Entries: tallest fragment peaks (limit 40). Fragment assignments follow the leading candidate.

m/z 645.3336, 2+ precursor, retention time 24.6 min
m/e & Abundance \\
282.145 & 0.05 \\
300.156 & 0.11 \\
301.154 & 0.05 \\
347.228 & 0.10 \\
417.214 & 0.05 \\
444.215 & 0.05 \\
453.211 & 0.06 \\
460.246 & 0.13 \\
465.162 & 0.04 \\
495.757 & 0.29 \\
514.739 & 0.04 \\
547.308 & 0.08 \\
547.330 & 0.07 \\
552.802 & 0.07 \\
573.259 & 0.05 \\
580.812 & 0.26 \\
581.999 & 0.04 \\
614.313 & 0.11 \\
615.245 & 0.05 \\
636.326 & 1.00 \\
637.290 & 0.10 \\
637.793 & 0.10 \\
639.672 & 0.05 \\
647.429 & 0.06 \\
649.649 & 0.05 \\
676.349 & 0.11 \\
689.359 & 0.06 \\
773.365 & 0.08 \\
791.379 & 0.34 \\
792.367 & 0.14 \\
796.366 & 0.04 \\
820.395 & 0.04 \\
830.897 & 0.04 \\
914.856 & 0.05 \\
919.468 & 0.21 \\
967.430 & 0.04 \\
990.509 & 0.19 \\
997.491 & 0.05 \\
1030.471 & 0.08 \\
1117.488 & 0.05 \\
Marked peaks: b(3)-H2O 282.145; b(3) 300.156; y(3) 347.228; y(9) 2+ 495.757; y(5) 547.308; y(11) 2+ 580.812; b(6) 614.313; precursor-H2O 2+ 636.326; y(6) 676.349; y(7)-H2O 773.365; y(7) 791.379; y(8) 919.468; y(9) 990.509; b(10) 1030.471
Possible sequences:
1) EGLAKDEAESLK (confidence 0.99)
Precursor error: +1.2 ppm
Cleavages seen: 8 of 11
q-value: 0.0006
Protein: Large ribosomal subunit protein bL12 (rplL, A0A076IUH2)
Protein positions: 100-111
Protein's organism: Phocaeicola dorei
Precursor neutral mass: 1288.653 Da
Order not shown by the fragments: G2-L3, A8-E9, L11-K12

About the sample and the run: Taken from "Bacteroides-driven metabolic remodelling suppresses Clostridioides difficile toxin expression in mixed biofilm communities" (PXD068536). Material from Phocaeicola dorei CL02T00C15 was analysed. Conditions of this sample: strain: CL02T00C15; medium: SAB+ broth. Proteins were cut into peptides with trypsin. The instrument in this experiment was timsTOF Pro.